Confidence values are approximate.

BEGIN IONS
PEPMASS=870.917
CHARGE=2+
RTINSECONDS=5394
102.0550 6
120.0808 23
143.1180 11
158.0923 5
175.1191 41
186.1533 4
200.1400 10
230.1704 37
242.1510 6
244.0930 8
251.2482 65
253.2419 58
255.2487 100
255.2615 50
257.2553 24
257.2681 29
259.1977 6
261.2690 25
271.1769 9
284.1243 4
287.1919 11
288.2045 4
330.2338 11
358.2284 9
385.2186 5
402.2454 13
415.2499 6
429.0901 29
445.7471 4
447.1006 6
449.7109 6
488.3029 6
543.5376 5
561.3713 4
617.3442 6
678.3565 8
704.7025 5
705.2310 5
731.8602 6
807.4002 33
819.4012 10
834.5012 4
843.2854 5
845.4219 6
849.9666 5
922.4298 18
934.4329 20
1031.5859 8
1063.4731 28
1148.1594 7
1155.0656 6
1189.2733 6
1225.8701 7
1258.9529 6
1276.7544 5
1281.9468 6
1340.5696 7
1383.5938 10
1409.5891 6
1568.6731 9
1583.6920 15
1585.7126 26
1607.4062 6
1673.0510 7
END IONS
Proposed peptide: [TMT6plex]-GAGTTSDDEFENLR (99%)
Elemental formula: C69[13C]4H114N19[15N]O29 | Matched intensity: 34% | Cleavages seen: 10 of 13 | Measured neutral mass: 1739.819 Da
Identified fragments: 175.1191 is y1 | 288.2045 is y2 | 402.2454 is y3 | 678.3565 is y5 | 807.4002 is y6 | 922.4298 is y7 | 1383.5938 is y12 | 287.1919 is b1 | 358.2284 is b2 | 415.2499 is b3 | 617.3442 is b5 | 819.4012 is b7 | 934.4329 is b8 | 1063.4731 is b9 | 158.0923 is y1-NH3 | 271.1769 is y2-NH3 | 385.2186 is y3-NH3 | 259.1977 is a1 | 330.2338 is a2 | 102.0550 is imm E | 120.0808 is imm F | 230.1704 is cleaved tag

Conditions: The sample under study is from Cyprinodon variegatus. Experimental condition: run type: fraction series; material: liver; sex: male; TMT mix: 5 ethinyl estradiol 100 ng/L pools and 5 solvent control (DMSO) pools; time: 7 days exposure. Proteolysis: trypsin. The mass spectrometer used for acquisition was LTQ Orbitrap Elite.